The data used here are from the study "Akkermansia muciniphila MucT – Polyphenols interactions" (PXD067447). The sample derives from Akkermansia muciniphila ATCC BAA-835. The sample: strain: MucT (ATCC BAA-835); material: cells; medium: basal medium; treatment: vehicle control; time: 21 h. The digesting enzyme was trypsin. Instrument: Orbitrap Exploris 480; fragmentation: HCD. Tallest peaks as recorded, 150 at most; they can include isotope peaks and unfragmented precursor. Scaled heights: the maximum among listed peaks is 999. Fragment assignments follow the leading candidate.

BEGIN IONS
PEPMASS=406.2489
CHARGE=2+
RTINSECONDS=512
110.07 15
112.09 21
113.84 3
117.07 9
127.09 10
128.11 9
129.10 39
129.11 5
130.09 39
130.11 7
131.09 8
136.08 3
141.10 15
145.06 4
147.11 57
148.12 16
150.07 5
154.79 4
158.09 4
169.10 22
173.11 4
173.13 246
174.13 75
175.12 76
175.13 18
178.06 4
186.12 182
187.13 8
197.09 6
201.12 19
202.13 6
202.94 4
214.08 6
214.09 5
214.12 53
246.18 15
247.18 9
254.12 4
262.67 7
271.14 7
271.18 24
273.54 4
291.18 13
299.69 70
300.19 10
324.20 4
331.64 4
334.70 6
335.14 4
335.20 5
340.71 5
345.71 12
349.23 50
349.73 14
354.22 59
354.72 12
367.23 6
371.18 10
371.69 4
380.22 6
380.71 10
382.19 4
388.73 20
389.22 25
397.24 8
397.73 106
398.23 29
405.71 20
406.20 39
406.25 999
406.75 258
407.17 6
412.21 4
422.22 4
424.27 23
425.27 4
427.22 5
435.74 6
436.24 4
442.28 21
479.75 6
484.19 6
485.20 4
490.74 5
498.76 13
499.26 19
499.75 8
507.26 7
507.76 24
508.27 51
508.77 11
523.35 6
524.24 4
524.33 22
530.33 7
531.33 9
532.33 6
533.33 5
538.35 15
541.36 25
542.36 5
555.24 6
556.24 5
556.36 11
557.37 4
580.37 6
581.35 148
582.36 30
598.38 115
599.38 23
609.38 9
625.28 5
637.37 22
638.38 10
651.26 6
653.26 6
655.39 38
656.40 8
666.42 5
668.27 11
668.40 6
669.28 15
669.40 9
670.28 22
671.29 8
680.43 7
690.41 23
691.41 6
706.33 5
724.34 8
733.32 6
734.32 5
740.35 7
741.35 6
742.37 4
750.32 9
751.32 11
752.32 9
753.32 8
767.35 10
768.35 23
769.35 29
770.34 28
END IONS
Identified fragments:
| m/z | ion |
|---|---|
| 112.09 | Imm-R-NH3 |
| 129.11 | Imm-R |
| 158.09 | y1-NH3+ |
| 175.12 | y1+ |
| 186.12 | a2+ |
| 187.13 | a2+ 13C |
| 197.09 | b2-NH3+ |
| 214.12 | b2+ |
| 254.12 | b3-NH3+ |
| 262.67 | y4-NH3++ |
| 271.18 | y4++ |
| 291.18 | y5-NH3++ |
| 299.69 | y5++ |
| 300.19 | y5++ 13C |
| 340.71 | y6-NH3++ |
| 349.23 | y6++ |
| 349.73 | y6++ 13C |
| 397.24 | precursor-H2O++ |
| 397.73 | precursor-NH3++ |
| 398.23 | precursor-NH3++ 13C |
| 406.25 | precursor++ |
| 406.75 | precursor++ 13C |
| 523.35 | y4-H2O+ |
| 524.33 | y4-NH3+ |
| 541.36 | y4+ |
| 542.36 | y4+ 13C |
| 581.35 | y5-NH3+ |
| 582.36 | y5-NH3+ 13C |
| 598.38 | y5+ |
| 599.38 | y5+ 13C |
| 609.38 | a6+ |
| 637.37 | b6+ |
| 638.38 | b6+ 13C |
| 680.43 | y6-NH3+ |
Call: NVGPIRR, 90%
Molecular formula: C34H62N14O9; Calculated mass: 810.4824 Da; Cleavages seen: 4 of 6; From protein: Anthranilate phosphoribosyltransferase (trpD, B2ULG6); Position in protein: 360-366; Organism: Akkermansia muciniphila; Observed mass: 810.483 Da; Order not shown by the fragments: P4-R6